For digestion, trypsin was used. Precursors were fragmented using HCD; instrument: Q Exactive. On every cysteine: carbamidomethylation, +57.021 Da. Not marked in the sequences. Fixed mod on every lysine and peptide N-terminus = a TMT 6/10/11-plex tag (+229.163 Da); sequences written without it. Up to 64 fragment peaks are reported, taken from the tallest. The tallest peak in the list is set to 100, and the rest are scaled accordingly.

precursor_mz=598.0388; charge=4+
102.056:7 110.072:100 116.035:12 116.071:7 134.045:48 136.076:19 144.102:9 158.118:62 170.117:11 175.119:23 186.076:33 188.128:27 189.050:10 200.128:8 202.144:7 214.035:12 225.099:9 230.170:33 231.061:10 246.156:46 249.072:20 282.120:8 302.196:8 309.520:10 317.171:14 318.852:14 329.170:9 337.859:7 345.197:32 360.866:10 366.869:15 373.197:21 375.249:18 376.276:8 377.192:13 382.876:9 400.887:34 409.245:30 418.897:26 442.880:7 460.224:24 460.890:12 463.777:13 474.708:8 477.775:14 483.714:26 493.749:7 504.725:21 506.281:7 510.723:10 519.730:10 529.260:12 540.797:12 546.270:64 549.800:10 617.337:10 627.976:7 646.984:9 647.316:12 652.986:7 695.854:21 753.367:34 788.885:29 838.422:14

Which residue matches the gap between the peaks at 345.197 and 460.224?
The gap equals 115.027 and corresponds to aspartate (D), which has a residue mass of 115.027.

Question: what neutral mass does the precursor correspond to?
2388.126 Da, found by subtracting 1.00728 from the m/z and multiplying the difference by 4.

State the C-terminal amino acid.
D (aspartate).

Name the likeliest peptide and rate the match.
DDKHGSYEN[+0.9840]AVHSGALDD
Reliability: confident, 98%

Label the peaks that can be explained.
102.056 = imm. E; 110.072 = imm. H; 116.035 = y1-H2O; 134.045 = y1; 136.076 = imm. Y; 225.099 = HS internal; 230.170 = intact tag; 231.061 = y2-H2O; 249.072 = y2; 282.120 = HGS internal; 318.852 = b4^3+; 337.859 = b5^3+; 345.197 = b1; 366.869 = b6^3+; 409.245 = b3^2+; 460.224 = b2; 477.775 = b4^2+; 506.281 = b5^2+; 540.797 = b6-H2O^2+; 549.800 = b6^2+; 652.986 = b14^3+; 695.854 = b8^2+; 753.367 = b9^2+; 788.885 = b10^2+; 838.422 = b11^2+

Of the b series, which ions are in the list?
b1, b2, b3, b4, b5, b6, b8, b9, b10, b11 and b14.

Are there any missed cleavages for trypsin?
The chain stayed uncut after K3, which makes 1.